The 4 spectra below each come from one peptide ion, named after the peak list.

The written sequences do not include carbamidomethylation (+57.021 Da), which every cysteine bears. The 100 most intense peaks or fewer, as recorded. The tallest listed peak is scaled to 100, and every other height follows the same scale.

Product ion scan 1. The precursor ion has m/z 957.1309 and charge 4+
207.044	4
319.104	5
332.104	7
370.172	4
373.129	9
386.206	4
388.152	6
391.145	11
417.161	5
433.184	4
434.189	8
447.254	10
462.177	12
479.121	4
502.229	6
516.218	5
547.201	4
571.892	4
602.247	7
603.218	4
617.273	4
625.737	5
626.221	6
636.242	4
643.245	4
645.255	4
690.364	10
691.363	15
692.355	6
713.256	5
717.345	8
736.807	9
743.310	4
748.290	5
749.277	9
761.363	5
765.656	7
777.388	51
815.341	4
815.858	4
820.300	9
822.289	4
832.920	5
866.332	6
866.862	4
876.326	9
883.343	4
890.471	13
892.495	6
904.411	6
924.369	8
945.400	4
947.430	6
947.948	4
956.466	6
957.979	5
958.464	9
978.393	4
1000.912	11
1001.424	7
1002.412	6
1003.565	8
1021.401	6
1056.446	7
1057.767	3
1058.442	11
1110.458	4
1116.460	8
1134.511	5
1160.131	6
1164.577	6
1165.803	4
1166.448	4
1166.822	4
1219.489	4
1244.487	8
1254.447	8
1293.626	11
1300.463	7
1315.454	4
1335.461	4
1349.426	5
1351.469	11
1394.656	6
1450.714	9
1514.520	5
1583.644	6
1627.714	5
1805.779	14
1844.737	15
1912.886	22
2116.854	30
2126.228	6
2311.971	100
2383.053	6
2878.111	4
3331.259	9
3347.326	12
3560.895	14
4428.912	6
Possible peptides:
#1 GNCFCYGHASECAPVDGVNEEVEGMVHGHCMCR, 0.90
Precursor error: +4.4 ppm | Species: Mus musculus | Measured neutral mass: 3824.494 Da
Peak identities: b3 = 332.104, y4 = 626.221, b12-18^2+ = 713.256, y12^2+ = 736.807, y6 = 820.300, y17^2+ = 1000.912, y8 = 1056.446, y18^2+ = 1058.442, y29^3+ = 1116.460, y10 = 1244.487, b13 = 1514.520, y13-18 = 1583.644, y15 = 1844.737, y20 = 2311.971, y29 = 3347.326

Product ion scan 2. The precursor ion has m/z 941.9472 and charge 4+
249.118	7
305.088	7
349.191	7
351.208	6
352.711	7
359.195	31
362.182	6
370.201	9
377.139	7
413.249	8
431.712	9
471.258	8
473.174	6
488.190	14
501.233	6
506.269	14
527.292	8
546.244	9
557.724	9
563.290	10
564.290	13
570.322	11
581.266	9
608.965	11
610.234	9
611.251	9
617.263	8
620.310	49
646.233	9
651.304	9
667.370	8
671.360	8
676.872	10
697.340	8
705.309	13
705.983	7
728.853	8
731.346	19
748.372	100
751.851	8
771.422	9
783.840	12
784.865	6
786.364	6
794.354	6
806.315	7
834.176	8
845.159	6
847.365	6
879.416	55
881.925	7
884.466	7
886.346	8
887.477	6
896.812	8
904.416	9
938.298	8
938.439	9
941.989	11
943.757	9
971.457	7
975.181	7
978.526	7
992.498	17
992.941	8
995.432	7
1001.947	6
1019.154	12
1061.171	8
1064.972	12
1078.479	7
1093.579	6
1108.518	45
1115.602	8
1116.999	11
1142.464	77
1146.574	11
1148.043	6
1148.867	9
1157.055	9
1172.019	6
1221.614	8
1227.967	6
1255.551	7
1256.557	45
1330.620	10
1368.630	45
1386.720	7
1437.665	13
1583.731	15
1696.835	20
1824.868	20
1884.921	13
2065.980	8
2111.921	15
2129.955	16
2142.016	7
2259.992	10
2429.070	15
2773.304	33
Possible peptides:
#1 M(+15.99)TSHHFEGAQILSQLQCSGMVSVLDLMQGGFPSR, 0.90
Precursor error: +0.5 ppm | Species: Mus musculus | Measured neutral mass: 3763.760 Da
Peak identities: internal-CSG = 305.088, b4 = 473.174, y4 = 506.269, b5-64 = 546.244, y5 = 563.290, b16^3+ = 608.965, b5 = 610.234, y6 = 620.310, y7-17 = 731.346, y7 = 748.372, b14-17^2+ = 783.840, y8 = 879.416, y17-18^2+ = 881.925, b7 = 886.346, b16-17^2+ = 904.416, y9 = 992.498, b17^2+ = 992.941, b19^2+ = 1064.972, b10 = 1142.464, b11 = 1255.551, b12 = 1368.630, b13-18 = 1437.665, b14 = 1583.731, b15 = 1696.835, b16 = 1824.868, b19-17 = 2111.921, b20 = 2259.992, b22-17 = 2429.070, b25 = 2773.304

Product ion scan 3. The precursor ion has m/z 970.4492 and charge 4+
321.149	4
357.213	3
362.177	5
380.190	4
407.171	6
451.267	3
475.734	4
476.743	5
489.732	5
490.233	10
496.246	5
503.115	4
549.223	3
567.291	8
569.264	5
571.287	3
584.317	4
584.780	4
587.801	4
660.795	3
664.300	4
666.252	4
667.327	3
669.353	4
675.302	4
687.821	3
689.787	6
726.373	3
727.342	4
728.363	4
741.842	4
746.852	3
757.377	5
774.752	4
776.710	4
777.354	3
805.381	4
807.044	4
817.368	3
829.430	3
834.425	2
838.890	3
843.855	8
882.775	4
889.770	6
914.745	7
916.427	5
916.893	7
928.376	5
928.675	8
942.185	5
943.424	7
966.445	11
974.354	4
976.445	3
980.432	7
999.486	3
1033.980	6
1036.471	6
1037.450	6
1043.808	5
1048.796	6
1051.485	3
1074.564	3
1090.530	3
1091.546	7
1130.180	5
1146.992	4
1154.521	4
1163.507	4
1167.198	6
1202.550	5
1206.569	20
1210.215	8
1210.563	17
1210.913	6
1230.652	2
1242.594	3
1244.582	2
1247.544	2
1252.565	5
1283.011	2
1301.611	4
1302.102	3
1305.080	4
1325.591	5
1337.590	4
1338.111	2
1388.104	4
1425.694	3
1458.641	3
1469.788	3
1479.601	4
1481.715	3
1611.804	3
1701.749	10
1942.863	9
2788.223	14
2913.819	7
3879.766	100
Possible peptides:
#1 IHEVSTSSHIDADCFICVFLSHGEGNHVYAYDAK, 0.90
Precursor error: +5.5 ppm | Species: Mus musculus | Measured neutral mass: 3877.768 Da
Peak identities: b3-18 = 362.177, b3 = 380.190, b9^2+ = 489.732, y4 = 496.246, y10^2+ = 569.264, b13-18^2+ = 687.821, y19^3+ = 727.342, b21^3+ = 807.044, b24^3+ = 914.745, y18^2+ = 1033.980, b18^2+ = 1036.471, y19^2+ = 1090.530, b10 = 1091.546, y31^3+ = 1167.198, b11 = 1206.569, y32^3+ = 1210.215, y24 = 2788.223

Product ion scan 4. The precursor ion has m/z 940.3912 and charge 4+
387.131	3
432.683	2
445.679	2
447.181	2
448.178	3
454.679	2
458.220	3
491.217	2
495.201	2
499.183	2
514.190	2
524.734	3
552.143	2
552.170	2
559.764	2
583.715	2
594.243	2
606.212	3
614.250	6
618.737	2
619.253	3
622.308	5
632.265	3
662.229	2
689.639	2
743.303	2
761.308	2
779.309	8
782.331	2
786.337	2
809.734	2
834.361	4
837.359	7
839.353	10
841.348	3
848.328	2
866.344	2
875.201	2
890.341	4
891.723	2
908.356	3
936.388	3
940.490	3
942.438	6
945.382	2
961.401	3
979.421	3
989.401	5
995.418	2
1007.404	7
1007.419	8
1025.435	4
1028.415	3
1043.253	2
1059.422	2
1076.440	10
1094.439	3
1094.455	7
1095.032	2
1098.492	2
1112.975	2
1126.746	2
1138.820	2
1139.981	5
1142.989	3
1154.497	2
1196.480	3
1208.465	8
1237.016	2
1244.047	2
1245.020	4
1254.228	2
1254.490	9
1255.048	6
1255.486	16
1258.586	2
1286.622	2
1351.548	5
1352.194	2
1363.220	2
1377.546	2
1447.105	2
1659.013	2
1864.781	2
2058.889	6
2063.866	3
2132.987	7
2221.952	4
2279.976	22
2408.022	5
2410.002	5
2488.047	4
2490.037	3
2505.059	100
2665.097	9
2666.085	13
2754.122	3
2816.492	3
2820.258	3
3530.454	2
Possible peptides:
#1 EVKCDM(+15.99)EVSCPEGYTCCRLNTGAWGCCPFAK, 0.99
Precursor error: +3.6 ppm | Species: Mus musculus | Measured neutral mass: 3757.536 Da
Peak identities: b7-18^2+ = 445.679, b7^2+ = 454.679, b8-18^2+ = 495.201, internal-CDM(+15.99)E = 552.143, b5-18 = 614.250, b10-18^2+ = 618.737, y11-17^2+ = 619.253, y5 = 622.308, b5 = 632.265, b6-18 = 761.308, b6 = 779.309, y6 = 782.331, y7 = 839.353, b7-18 = 890.341, b7 = 908.356, y16^2+ = 979.421, b8-18 = 989.401, b8 = 1007.419, y8 = 1025.435, b9-18 = 1076.440, b9 = 1094.455, y19^2+ = 1139.981, y21-18^2+ = 1244.047, b10 = 1254.490, b11 = 1351.548, y17 = 2058.889, y18 = 2221.952, y20 = 2408.022, y21-17 = 2488.047, y21 = 2505.059, y22 = 2665.097, y22 13C = 2666.085, y29 = 3530.454

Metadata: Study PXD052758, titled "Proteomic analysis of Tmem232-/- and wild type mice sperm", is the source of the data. The sample comes from Mus musculus. Sperm lysed in 8 M urea with protease inhibitors, sonicated, BCA-quantified, trypsin-digested, TMT-labelled; UPLC coupled to timsTOF Pro; MaxQuant search against UniProt mouse. The protease used was trypsin. Run on timsTOF Pro. The peak lists were processed by MaxQuant, which moves fragments of known charge to their 1+ m/z.